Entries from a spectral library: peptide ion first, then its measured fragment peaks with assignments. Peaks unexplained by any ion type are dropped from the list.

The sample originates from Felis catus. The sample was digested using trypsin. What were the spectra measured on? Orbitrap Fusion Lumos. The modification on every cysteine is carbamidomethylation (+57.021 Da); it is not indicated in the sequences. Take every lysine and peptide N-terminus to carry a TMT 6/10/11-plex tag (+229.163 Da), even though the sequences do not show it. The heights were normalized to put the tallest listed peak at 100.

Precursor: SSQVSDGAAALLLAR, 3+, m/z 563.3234
101.070	15	imm(Q)
175.118	30	y1
230.169	43	tag ion
359.238	25	y3
472.323	46	y4
532.292	100	b3
585.407	51	y5
631.359	49	b4
656.443	75	y6
727.480	60	y7
833.420	13	b6
855.538	41	y9
890.439	35	b7
961.473	19	b8
970.564	24	y10
1057.596	24	y11
Confidence in the match: 99%